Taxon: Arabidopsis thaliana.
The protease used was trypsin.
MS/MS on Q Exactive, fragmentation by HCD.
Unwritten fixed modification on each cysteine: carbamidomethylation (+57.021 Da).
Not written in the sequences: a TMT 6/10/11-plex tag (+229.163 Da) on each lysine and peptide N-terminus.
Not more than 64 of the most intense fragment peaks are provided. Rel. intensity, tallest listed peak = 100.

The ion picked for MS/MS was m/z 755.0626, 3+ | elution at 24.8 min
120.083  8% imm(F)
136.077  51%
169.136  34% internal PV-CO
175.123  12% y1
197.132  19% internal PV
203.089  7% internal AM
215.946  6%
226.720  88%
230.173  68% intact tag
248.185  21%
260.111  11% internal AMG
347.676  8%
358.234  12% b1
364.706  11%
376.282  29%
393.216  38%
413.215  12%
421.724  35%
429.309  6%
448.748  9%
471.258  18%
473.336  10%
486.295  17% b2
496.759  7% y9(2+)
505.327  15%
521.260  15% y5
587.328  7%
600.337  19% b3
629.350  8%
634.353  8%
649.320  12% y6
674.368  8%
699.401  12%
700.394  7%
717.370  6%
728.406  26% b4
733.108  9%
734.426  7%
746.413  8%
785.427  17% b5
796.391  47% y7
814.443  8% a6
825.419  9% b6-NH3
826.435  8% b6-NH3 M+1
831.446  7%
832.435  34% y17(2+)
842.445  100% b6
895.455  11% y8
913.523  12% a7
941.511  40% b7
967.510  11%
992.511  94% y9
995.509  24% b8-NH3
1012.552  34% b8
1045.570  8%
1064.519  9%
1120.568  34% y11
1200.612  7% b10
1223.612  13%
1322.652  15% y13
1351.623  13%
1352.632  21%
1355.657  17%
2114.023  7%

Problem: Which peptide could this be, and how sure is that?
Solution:
- QQNQGGVAMGAPVFQGGMTR, confident

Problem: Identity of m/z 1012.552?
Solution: The ion at m/z 1012.552 is b8, corresponding to the first 8 residues (QQNQGGVA), charge 1+.

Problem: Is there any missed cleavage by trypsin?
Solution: None were missed.